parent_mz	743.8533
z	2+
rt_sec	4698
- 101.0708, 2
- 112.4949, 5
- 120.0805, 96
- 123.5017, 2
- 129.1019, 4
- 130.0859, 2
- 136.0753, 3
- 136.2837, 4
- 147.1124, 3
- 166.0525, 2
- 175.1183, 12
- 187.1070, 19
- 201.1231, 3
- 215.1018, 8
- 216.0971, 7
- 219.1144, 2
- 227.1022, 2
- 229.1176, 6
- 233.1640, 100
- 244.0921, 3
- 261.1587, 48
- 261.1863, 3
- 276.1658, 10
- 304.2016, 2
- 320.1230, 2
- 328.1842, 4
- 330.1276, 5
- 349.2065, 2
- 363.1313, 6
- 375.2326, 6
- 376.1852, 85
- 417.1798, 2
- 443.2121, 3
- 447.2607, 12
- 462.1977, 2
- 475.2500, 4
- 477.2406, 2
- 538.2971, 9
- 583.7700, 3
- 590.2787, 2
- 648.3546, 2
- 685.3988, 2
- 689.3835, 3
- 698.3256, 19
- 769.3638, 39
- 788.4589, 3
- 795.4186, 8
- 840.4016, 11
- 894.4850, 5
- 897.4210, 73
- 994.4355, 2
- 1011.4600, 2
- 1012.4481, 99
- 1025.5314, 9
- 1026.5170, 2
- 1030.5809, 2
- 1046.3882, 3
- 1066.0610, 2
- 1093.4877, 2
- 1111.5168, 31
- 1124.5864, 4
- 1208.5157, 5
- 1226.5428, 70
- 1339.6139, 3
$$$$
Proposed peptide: FLDVN(deam)GAAC(cam)YVTR
Assignment confidence: 99%
Calculated mass: 1485.6922 Da | Share of listed intensity explained: 87% | Cleavages seen: 12 of 12 | Protein: Aminomethyltransferase, mitochondrial (AXG93_1474s1190, A0A176WBQ4) | Position in protein: 640-652 | Protein's organism: Marchantia polymorpha
Assigned peaks: Imm-F at 120.0805; Imm-Y at 136.0753; y1 at 175.1183; int DV-CO at 187.1070; int VT at 201.1231; int DV at 215.1018; int LD at 229.1176; a2 at 233.1640; int N(deam)GA at 244.0921; b2 at 261.1587; y2 at 276.1658; int LDV at 328.1842; int DVN(deam) at 330.1276; y3 at 375.2326; b3 at 376.1852; int LDVN(deam) at 443.2121; a4 at 447.2607; b4 at 475.2500; y4 at 538.2971; b5 at 590.2787; y5 at 698.3256; y6 at 769.3638; y7 at 840.4016; y8 at 897.4210; y9-H2O at 994.4355; y9 at 1012.4481; y10 at 1111.5168; y11 at 1226.5428; y12 at 1339.6139

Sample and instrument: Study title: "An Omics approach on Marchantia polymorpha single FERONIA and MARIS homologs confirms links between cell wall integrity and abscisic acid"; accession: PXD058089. Taxonomy: Marchantia polymorpha. The proteins were cleaved with trypsin. The instrument in this experiment was Q Exactive Plus; ions were fragmented by HCD.